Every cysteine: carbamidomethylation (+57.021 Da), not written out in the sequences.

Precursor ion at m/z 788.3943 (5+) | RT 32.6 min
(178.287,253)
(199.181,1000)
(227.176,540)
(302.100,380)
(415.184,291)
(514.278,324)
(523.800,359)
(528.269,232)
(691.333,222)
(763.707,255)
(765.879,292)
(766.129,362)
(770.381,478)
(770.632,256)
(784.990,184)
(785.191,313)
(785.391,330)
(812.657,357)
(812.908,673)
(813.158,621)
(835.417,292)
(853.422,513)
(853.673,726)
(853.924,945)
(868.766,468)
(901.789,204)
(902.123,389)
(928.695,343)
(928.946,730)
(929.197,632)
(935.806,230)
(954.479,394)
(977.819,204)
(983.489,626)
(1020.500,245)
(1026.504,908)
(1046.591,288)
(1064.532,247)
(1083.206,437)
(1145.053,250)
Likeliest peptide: LLDDAYGIESGTVTTIHSAMHDQQVIDAYHPDLRR (prob. 90%)
Mods: none
Molecular formula: C170H265N49O57S
Precursor mass error: +7.3 ppm
Share of listed intensity explained: 46%
Bond coverage: 10 of 34
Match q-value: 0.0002
Protein: D-erythrose-4-phosphate dehydrogenase (epd, P0A9B8)
Annotated peaks: a(2) 199.181 | b(2) 227.176 | DDA internal 302.100 | LDDA internal 415.184 | y(8) 2+ 514.278 | b(5) 528.269 | b(6) 691.333 | y(19) 3+ 763.707 | precursor-NH3 5+ 784.990 | precursor-NH3 5+ M+1 785.191 | precursor-NH3 5+ M+2 785.391 | y(22) 3+ 868.766 | y(23) 3+ 901.789 | y(23) 3+ M+1 902.123 | y(25) 3+ 954.479 | y(26) 3+ 983.489 | y(27) 3+ 1026.504 | y(29) 3+ 1083.206 | y(19) 2+ 1145.053

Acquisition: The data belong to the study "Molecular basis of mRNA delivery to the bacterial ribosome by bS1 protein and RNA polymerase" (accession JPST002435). The sample comes from Escherichia coli. Protease used: trypsin. Fragment spectra were generated by HCD and measured on Orbitrap Fusion Lumos.